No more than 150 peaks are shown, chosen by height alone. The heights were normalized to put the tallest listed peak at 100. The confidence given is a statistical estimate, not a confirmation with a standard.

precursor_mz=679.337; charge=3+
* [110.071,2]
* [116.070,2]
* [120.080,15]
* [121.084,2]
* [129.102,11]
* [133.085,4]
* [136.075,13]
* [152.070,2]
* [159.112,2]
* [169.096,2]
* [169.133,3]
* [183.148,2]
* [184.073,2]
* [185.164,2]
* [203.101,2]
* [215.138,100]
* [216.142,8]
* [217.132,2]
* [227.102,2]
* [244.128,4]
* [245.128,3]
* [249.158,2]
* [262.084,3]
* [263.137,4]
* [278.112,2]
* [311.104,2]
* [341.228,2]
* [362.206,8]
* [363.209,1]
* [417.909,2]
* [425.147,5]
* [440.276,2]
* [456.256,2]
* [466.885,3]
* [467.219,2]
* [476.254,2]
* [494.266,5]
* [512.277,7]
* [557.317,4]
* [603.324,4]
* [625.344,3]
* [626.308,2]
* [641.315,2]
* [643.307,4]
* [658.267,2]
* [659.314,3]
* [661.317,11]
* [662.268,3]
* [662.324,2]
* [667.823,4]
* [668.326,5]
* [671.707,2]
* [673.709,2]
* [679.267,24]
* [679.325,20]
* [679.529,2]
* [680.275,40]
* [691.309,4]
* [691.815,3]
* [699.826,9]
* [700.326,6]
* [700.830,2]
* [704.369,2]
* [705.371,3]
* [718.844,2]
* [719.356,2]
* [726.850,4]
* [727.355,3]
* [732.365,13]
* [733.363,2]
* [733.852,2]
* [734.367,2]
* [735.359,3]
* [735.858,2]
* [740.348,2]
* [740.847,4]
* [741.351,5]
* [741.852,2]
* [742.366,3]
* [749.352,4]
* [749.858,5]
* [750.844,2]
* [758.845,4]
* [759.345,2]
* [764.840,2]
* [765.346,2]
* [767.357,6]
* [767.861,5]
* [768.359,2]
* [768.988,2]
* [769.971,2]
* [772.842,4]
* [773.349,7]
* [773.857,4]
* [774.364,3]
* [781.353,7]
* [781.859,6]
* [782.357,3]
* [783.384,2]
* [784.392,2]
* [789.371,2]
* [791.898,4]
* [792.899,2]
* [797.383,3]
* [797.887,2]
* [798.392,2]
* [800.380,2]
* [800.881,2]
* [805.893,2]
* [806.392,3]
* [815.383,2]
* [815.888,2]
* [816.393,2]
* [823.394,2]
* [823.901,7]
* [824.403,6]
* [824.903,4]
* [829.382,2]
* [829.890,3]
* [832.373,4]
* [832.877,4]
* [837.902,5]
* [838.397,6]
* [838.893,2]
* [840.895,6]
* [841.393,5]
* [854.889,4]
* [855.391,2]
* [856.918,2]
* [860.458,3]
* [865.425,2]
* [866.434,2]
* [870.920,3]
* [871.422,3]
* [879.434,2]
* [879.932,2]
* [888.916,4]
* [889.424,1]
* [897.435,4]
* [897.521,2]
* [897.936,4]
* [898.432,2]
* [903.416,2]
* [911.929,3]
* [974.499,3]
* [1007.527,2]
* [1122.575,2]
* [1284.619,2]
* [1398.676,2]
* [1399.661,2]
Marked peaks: [(120.080, "F immonium"), (121.084, "F immonium 13C"), (136.075, "Y immonium"), (215.138, "y2"), (216.142, "y2 13C"), (217.132, "int FP-28"), (245.128, "int FP"), (262.084, "int NM[+15.9949]"), (278.112, "int NY"), (311.104, "int M[+15.9949]Y"), (341.228, "b3"), (362.206, "y3"), (363.209, "y3 13C"), (425.147, "int YNM[+15.9949]"), (456.256, "b4"), (603.324, "b5"), (626.308, "b10^2"), (691.309, "b11-17^2"), (691.815, "b11-17^2 13C"), (699.826, "b11^2"), (700.326, "b11^2 13C"), (700.830, "b11^2 13C2"), (704.369, "a6"), (732.365, "b6"), (733.363, "b6 13C"), (772.842, "b12-17^2"), (773.349, "b12-17^2 13C"), (773.857, "b12-17^2 13C2"), (774.364, "b12-17^2 13C3"), (781.353, "b12^2"), (781.859, "b12^2 13C"), (782.357, "b12^2 13C2"), (829.382, "b13-17^2"), (829.890, "b13-17^2 13C"), (837.902, "b13^2"), (838.397, "b13^2 13C"), (838.893, "b13^2 13C2"), (860.458, "b7"), (974.499, "b8")]
Assignment: LARDFEKNYNM[+15.9949]YIFPV
Confidence: high, 99%
Modified residues: oxidation on M11 | Matched intensity: 41% | Source protein: SPARC (SPARC, P09486) | Position in protein: 216-231 | Taxon: Homo sapiens | Measured neutral mass: 2034.989 Da

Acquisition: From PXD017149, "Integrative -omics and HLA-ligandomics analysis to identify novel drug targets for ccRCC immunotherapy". Material from Homo sapiens was analysed. Experimental condition: material: tumor tissue; clinical group: clear cell renal cell carcinoma; extract: HLA class II peptides (Tü39 and L243 immunoprecipitation). A protease was not used on the sample before the peptides were measured. The instrument was LTQ Orbitrap, and the fragmentation method was HCD.